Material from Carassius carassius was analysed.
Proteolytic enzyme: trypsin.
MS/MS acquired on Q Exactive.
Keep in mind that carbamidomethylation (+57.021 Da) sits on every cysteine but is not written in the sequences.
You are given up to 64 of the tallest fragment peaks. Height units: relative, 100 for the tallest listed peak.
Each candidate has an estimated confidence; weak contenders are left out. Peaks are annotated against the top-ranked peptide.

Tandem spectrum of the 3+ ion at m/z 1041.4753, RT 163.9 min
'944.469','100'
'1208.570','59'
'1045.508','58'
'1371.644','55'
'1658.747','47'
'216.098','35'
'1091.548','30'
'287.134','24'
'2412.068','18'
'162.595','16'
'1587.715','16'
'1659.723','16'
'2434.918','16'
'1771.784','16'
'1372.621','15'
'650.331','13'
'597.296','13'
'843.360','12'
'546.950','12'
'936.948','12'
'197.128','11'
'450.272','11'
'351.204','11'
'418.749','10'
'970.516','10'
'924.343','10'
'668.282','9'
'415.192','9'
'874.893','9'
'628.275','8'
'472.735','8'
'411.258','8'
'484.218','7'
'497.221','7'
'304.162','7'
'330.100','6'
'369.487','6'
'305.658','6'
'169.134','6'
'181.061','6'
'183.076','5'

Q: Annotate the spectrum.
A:
y3: 351.204
y4: 450.272
y8: 944.469
y8++: 472.735
y9: 1045.508
y10: 1208.570
y11: 1371.644
y13: 1587.715
y14: 1658.747
y16++: 936.948
y19++: 1091.548
b2: 216.098
b3: 287.134
b4: 415.192
b5-H3PO4: 484.218
b6-H3PO4: 597.296
b8-H3PO4: 843.360
int PV-CO: 169.134
int PV: 197.128
int PVLT: 411.258
int HEMV: 497.221

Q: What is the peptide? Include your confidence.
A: SQAQS(ph)LDMPVLTIASEYYTPHEMVGFK
Probability correct: 0.99

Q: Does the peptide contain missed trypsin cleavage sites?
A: None were missed.